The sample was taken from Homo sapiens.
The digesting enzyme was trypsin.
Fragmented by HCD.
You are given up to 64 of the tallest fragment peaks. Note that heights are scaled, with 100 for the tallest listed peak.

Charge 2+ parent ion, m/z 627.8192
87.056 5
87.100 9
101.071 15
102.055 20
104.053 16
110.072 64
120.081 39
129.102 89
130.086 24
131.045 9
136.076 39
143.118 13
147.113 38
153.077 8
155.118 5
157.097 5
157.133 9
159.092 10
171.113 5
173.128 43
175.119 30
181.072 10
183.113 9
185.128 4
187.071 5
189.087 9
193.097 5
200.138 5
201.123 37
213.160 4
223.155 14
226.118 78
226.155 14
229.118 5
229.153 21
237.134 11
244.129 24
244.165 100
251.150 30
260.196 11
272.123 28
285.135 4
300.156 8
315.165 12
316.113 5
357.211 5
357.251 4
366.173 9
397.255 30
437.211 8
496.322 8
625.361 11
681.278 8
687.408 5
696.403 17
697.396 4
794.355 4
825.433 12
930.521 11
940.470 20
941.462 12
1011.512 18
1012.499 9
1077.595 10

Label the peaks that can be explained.
147.113 [y1], 260.196 [y2], 397.255 [y3], 496.322 [y4], 625.361 [y5], 696.403 [y6], 940.470 [y8], 1011.512 [y9], 131.045 [b1], 244.129 [b2], 315.165 [b3], 129.102 [y1-H2O], 130.086 [y1-NH3], 226.118 [b2-H2O], 300.156 [internal LAD], 316.113 [internal ADE], 366.173 [internal EVH], 437.211 [internal AEVH], 102.055 [Imm-E], 110.072 [Imm-H]

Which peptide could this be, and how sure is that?
#1 [Carbamyl]-SLADEAEVHLK 0.99

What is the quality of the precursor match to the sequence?
Calculated m/z: 627.8199; error: -1.1 ppm.

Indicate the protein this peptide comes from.
Growth arrest-specific protein 7 (GAS7, O60861), residues 281 to 291.

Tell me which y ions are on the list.
y1, y2, y3, y4, y5, y6, y8 and y9.

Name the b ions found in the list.
b1, b2 and b3.